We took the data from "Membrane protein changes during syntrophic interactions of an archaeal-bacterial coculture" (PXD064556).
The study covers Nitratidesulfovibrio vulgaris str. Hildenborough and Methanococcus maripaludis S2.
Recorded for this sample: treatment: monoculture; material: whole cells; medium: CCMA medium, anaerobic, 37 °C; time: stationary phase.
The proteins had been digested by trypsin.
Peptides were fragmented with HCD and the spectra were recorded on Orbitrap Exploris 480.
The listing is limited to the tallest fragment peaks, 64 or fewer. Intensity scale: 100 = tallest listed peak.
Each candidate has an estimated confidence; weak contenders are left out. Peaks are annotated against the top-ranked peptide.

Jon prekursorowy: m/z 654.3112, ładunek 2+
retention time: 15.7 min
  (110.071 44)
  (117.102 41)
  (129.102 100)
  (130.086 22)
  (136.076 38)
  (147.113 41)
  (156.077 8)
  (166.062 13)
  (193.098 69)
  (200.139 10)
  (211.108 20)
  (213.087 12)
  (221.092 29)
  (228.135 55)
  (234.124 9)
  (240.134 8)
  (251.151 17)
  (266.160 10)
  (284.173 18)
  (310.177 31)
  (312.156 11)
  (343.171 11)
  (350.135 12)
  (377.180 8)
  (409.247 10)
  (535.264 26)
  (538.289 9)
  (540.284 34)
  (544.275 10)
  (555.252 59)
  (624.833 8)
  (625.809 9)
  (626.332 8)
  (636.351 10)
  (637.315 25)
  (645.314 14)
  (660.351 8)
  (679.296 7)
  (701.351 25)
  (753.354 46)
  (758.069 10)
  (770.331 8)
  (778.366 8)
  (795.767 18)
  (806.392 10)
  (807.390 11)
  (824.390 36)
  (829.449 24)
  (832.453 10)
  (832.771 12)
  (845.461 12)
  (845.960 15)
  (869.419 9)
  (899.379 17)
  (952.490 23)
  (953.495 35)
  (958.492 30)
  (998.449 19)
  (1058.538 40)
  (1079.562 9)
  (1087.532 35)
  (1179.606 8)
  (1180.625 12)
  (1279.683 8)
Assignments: 147.11 (y1 +K) | 310.18 (y2 +Y) | 409.25 (y3 +V) | 538.29 (y4 +E) | 701.35 (y5 +Y) | 829.45 (y6 +K) | 958.49 (y7 +E) | 1087.53 (y8 +E) | 544.28 (y8 2+) | 625.81 (y9 2+ +Y) | 221.09 (b2 +GY) | 350.14 (b3 +E) | 770.33 (b6 +EKY) | 899.38 (b7 +E) | 998.45 (b8 +V) | 129.10 (y1-H2O) | 130.09 (y1-NH3) | 535.26 (y8-H2O 2+) | 193.10 (a2) | 645.31 (parent-H2O 2+) | 136.08 (immonium Y)
What it could be:
1. GYEEKYEVYK | almost certain, 99%
Molecular formula: C61H86N12O20
Calculated mass: 1306.6081 Da
Mass error: -0.2 ppm
Matched intensity: 42%
Bonds covered: 9 of 9
From protein: 2-oxoglutarate oxidoreductase gamma subunit (korG, Q6LXN4)
Protein's organism: Methanococcus maripaludis
Neutral mass: 1306.608 Da
Order taken from the database: none